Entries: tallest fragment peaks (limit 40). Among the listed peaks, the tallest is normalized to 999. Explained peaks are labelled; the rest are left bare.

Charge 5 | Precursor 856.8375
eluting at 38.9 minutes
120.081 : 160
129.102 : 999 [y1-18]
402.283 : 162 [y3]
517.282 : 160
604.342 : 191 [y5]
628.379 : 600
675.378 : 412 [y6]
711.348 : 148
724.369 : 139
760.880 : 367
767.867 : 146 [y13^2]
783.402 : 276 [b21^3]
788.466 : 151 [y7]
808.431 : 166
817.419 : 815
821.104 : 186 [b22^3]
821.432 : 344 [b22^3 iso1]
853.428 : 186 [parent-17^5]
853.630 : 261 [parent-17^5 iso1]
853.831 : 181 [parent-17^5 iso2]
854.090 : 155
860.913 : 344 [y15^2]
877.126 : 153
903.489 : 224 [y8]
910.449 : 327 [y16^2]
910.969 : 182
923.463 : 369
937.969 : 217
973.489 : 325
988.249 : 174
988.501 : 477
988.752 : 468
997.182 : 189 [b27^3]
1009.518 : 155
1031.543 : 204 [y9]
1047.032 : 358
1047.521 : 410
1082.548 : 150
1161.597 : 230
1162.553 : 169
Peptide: SDKPGSIITEDLKLHDHLGYQLVSVQDMEQDIASDVRK
Estimated confidence: fairly high
PTMs: none | Monoisotopic mass: 4279.1431 Da | Precursor error: +1.9 ppm | Intensity explained: 42% | Protein's organism: Akkermansia muciniphila | Residues the ladder does not order: S1-Q21, S24-V25, Q26-D27, M28-E29, S34-D35, V36-K38

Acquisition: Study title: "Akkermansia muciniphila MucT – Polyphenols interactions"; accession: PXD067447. Sample origin: Akkermansia muciniphila ATCC BAA-835. Sample details: strain: MucT (ATCC BAA-835); material: cells; medium: basal medium; treatment: vehicle control; time: 12 h. Digestion of the proteins employed trypsin. Recorded with HCD fragmentation (instrument: Orbitrap Exploris 480).